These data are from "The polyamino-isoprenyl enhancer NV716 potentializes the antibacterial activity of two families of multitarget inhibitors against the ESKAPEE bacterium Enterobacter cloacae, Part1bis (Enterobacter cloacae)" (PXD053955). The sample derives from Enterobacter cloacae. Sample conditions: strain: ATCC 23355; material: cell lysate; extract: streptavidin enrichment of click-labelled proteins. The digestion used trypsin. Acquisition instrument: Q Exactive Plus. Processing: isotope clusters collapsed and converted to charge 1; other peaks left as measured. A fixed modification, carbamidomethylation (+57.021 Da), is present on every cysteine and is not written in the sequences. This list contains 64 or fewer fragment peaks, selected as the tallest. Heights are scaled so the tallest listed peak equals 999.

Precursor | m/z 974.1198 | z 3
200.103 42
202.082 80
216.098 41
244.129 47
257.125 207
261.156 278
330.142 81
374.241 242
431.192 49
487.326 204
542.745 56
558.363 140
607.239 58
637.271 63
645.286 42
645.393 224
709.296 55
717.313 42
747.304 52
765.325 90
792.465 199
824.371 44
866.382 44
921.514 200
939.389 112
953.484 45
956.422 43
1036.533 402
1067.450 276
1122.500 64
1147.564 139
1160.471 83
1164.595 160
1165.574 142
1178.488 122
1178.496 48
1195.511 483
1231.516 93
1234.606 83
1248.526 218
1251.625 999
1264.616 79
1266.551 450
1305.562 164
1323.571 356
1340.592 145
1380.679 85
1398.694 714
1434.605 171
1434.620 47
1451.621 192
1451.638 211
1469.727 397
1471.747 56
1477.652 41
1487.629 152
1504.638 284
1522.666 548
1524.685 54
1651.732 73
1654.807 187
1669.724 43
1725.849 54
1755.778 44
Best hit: SNQTQQHDQQAGQAFSQDEFSALLNK
How sure: 0.99
Could also be: n/a
Elemental formula: C122H186N38O46
Monoisotopic mass: 2919.3383 Da
Precursor error: -0.3 ppm
Intensity explained: 80%
Bond coverage: 21 of 25
Residues the ladder does not order: S1-N2, Q5-H7, N25-K26
Peak labels: 261.156 (y2) | 374.241 (y3) | 487.326 (y4) | 558.363 (y5) | 645.393 (y6) | 792.465 (y7) | 921.514 (y8) | 1036.533 (y9) | 1164.595 (y10) | 1251.625 (y11) | 1398.694 (y12) | 1469.727 (y13) | 1654.807 (y15) | 1725.849 (y16) | 202.082 (b2) | 330.142 (b3) | 431.192 (b4) | 824.371 (b7) | 939.389 (b8) | 1067.450 (b9) | 1195.511 (b10) | 1266.551 (b11) | 1323.571 (b12) | 1451.621 (b13) | 1522.666 (b14) | 1669.724 (b15) | 244.129 (y2-NH3) | 1147.564 (y10-NH3) | 1234.606 (y11-NH3) | 1380.679 (y12-H2O) | 1178.488 (b10-NH3) | 1248.526 (b11-H2O) | 1305.562 (b12-H2O) | 1434.605 (b13-NH3) | 717.313 (b13-H2O++) | 1651.732 (b15-H2O) | 200.103 (internal QA) | 216.098 (internal SQ) | 257.125 (internal QQ)